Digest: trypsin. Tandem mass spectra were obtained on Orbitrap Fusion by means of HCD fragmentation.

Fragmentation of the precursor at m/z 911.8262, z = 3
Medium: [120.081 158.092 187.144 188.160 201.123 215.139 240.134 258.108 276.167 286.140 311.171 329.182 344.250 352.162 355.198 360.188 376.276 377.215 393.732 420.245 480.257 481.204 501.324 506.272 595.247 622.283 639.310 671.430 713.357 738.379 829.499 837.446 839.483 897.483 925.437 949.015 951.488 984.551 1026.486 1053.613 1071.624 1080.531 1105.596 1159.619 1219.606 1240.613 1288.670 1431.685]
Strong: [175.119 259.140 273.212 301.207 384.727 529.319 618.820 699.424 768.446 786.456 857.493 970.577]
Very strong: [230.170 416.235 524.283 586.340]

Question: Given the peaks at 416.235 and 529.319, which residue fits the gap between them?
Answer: The gap amounts to 113.084; the matching residue is leucine or isoleucine (L/I) at residue mass 113.084.

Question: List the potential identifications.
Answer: (+229.16)-ADIGISALTITPDRENVVDFTTR, probability 99%

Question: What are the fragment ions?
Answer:
m/z 524.283: y4
m/z 416.235: b2
m/z 586.340: b4
m/z 230.170: intact tag
m/z 175.119: y1
m/z 857.493: b7
m/z 699.424: b5
m/z 786.456: b6
m/z 618.820: y10++
m/z 768.446: b6-H2O
m/z 529.319: b3
m/z 301.207: b1
m/z 970.577: b8
m/z 273.212: a1
m/z 259.140: y2-NH3
m/z 120.081: Imm-F
m/z 671.430: a5
m/z 1053.613: b9-H2O
m/z 839.483: b7-H2O
m/z 1105.596: b19++
m/z 158.092: y1-NH3
m/z 951.488: y8
m/z 1431.685: y12-NH3
m/z 187.144: internal-LT-CO
m/z 639.310: y5
m/z 1080.531: y9
m/z 1071.624: b9
m/z 276.167: y2
m/z 201.123: internal-IS
m/z 1159.619: y21++
m/z 506.272: y4-H2O
m/z 215.139: internal-LT
m/z 738.379: y6
m/z 286.140: internal-DIG
m/z 360.188: y3-NH3
m/z 1219.606: y10-NH3
m/z 501.324: a3
m/z 949.015: b16++
m/z 377.215: y3
m/z 829.499: a7
m/z 837.446: y7
m/z 329.182: internal-GISA
m/z 622.283: y5-NH3

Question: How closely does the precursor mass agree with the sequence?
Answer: m/z calculated: 911.8255. Resulting error: +0.7 ppm.

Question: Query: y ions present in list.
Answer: y1, y2, y3, y4, y5, y6, y7, y8, y9, y10 and y21.

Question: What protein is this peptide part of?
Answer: Glutamate receptor ionotropic, delta-2 (Grid2, Q63226), residues 517 to 539.